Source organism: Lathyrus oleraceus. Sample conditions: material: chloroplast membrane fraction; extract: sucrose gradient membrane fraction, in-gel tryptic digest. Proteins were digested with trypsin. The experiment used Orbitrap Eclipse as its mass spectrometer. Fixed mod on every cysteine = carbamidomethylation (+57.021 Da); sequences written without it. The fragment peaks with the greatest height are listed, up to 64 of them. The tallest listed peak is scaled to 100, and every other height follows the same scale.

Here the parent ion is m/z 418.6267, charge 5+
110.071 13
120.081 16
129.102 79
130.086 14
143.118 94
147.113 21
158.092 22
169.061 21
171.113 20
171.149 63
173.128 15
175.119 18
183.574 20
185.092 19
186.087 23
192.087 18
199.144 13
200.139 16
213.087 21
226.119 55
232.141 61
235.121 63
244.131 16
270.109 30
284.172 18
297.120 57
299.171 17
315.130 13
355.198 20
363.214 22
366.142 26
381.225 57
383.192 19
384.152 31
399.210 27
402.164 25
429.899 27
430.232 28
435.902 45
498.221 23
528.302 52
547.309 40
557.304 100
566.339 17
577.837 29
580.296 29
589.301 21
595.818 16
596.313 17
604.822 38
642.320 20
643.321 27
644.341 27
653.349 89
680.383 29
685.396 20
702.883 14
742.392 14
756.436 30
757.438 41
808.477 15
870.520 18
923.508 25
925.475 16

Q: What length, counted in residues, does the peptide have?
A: Length: 20 residues.

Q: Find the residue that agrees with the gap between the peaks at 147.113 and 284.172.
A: The residue mass of histidine (H) is 137.059, which matches the gap of 137.059.

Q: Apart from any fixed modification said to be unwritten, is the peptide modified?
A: No, there is none to report.

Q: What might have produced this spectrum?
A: EGQSIGIVPDGIDKNGKPHK, 99%

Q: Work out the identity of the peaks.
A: y(12)^2 (653.35) | y(1)-18 (129.10) | b(3)-18 (297.12) | y(3) (381.23) | y(12)^3 (435.90) | y(10)^2 (547.31) | y(11)^2 (604.82) | b(4)-18 (384.15) | internal PDG (270.11) | y(6) (680.38) | y(12)-18^2 (644.34) | y(8) (923.51) | b(4) (402.16) | b(5)-17 (498.22) | y(3)-18 (363.21) | y(1) (147.11) | b(2)-18 (169.06) | internal PDGI (383.19) | y(2) (284.17) | y(5) (566.34) | y(11)-17^2 (596.31) | y(11)-18^2 (595.82) | y(7) (808.48) | y(1)-17 (130.09) | y(13)^2 (702.88) | immonium H (110.07) | b(3) (315.13)

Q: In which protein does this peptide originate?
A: Ferredoxin--NADP reductase, leaf isozyme, chloroplastic (PETH, P10933, Pisum sativum), residues 118 to 137; the same sequence is also encoded elsewhere (other genes: 1).

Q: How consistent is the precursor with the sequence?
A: With a calculated m/z of 418.6265, the error comes to +0.4 ppm.